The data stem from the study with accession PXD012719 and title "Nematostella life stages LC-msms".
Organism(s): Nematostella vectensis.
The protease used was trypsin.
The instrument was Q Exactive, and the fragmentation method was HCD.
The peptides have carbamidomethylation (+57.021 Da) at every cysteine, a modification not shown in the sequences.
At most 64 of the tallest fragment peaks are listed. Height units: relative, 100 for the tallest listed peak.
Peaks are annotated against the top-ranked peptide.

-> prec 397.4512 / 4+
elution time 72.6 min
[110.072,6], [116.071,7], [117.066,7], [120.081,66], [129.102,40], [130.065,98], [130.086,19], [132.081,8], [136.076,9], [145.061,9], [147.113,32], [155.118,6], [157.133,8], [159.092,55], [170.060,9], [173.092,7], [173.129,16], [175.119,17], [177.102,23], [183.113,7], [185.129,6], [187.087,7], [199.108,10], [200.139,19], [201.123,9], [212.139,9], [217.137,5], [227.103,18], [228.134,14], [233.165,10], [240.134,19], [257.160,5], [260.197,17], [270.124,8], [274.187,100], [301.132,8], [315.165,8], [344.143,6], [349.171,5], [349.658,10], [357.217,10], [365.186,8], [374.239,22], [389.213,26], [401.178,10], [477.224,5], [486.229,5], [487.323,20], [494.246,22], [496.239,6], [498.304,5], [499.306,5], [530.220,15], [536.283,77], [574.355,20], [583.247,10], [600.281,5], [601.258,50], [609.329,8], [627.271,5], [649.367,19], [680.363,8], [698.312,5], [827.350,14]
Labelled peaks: y1 +K = 147.113; y2 +I = 260.197; y3 +N = 374.239; y4 +L = 487.323; y5 +S = 574.355; b4 = 486.229; b5 +D = 601.258; b5++ = 301.132; b6 +P = 698.312; b6++ = 349.658; b7 +E = 827.350; y1-H2O = 129.102; y1-NH3 = 130.086; y3-NH3 = 357.217; b5-H2O = 583.247; a2 = 173.092; int(SLN) = 315.165; int(RED) = 401.178; int(ERED) = 530.220; imm(W) = 159.092
Candidate: AEREDPEWSLNIK - 99%
Formula: C69H107N19O24; Error: +1.3 ppm; Intensity explained: 34%; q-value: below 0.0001